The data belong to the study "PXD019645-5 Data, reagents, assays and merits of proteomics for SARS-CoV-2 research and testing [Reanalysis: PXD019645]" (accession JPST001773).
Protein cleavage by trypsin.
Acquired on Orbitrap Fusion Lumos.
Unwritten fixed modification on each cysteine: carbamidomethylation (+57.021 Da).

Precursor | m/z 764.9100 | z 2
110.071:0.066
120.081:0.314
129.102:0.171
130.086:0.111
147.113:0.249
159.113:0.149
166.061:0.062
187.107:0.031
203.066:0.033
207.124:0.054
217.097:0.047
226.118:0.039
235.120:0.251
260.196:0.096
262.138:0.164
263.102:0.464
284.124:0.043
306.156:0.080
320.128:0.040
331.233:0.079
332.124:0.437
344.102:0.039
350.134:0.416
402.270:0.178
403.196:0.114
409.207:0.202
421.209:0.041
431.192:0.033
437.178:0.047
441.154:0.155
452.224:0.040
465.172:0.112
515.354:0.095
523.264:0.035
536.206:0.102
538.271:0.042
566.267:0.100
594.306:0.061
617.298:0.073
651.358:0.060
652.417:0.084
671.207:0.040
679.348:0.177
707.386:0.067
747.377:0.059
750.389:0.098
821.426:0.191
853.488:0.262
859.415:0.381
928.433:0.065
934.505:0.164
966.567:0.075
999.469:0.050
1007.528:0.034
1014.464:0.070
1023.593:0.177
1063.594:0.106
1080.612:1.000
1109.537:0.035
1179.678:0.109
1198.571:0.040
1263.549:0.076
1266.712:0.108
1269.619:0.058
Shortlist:
  FDSVGGLSNHIAALK (confident)
Elemental formula: C68H109N19O21
Share of listed intensity explained: 60%
Precursor neutral mass: 1527.805 Da
Order not shown by the fragments: F1-D2, S8-N9
What each peak is: 110.071 is imm. H | 120.081 is imm. F | 129.102 is y1-H2O | 130.086 is y1-NH3 | 147.113 is y1 | 159.113 is SV-CO internal | 187.107 is SV internal | 203.066 is DS internal | 260.196 is y2 | 263.102 is b2 | 331.233 is y3 | 332.124 is b3-H2O | 350.134 is b3 | 402.270 is y4 | 431.192 is b4-H2O | 452.224 is LSNH internal | 515.354 is y5 | 652.417 is y6 | 853.488 is y8 | 966.567 is y9 | 1014.464 is b10 | 1023.593 is y10 | 1063.594 is y11-NH3 | 1080.612 is y11 | 1109.537 is b11-H2O | 1179.678 is y12 | 1266.712 is y13 | 1269.619 is b13